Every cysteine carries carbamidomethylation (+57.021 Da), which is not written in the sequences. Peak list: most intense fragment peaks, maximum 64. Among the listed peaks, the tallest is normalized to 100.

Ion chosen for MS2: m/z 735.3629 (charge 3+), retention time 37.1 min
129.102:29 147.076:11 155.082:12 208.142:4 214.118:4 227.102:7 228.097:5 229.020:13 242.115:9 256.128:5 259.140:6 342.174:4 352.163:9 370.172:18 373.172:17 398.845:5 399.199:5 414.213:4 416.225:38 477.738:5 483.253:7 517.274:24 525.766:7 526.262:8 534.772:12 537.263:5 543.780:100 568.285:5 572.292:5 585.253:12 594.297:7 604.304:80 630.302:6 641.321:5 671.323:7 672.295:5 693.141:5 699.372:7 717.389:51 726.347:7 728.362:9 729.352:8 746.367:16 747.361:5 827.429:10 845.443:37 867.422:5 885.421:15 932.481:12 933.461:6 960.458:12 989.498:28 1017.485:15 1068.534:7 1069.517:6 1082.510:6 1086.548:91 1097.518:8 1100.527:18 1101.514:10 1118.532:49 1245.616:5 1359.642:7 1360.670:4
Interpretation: KSPASTSSVN(deam)GTPGSQLSTPRSG, fairly confident
Modified residues: deamidation on N10
Bonds covered: 13 of 22
Protein match: Serine/threonine-protein kinase DCLK1 (DCLK1, O15075)
Position in protein: 306-328
Species: Homo sapiens
Residues the ladder does not order: K1-S5, T6-S8, P20-G23
Matched peaks:
| m/z | ion |
|---|---|
| 416.225 | y4 |
| 517.274 | y5 |
| 259.140 | y5++ |
| 604.304 | y6 |
| 717.389 | y7 |
| 932.481 | y9 |
| 989.498 | y10 |
| 1086.548 | y11 |
| 543.780 | y11++ |
| 594.297 | y12++ |
| 867.422 | y18++ |
| 746.367 | b8 |
| 845.443 | b9 |
| 960.458 | b10 |
| 1017.485 | b11 |
| 1118.532 | b12 |
| 1359.642 | b15 |
| 399.199 | y4-NH3 |
| 699.372 | y7-H2O |
| 1068.534 | y11-H2O |
| 1069.517 | y11-NH3 |
| 534.772 | y11-H2O++ |
| 641.321 | b7-H2O |
| 728.362 | b8-H2O |
| 827.429 | b9-H2O |
| 414.213 | b9-H2O++ |
| 1100.527 | b12-H2O |
| 1101.514 | b12-NH3 |
| 671.323 | b15-H2O++ |
| 729.352 | precursor-H2O+++ |
| 155.082 | internal PG |
| 242.115 | internal PGS |
| 256.128 | internal SPA |
| 370.172 | internal PGSQ |
| 373.172 | internal VN(deam)GT |
| 483.253 | internal PGSQL |

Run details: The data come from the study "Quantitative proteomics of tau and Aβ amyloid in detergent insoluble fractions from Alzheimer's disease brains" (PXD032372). The specimen is from Homo sapiens. Conditions of this sample: material: frontal cortex; clinical group: Alzheimer's disease. Protease for the digest: Lys-N. Run on Orbitrap Eclipse, fragmented with HCD.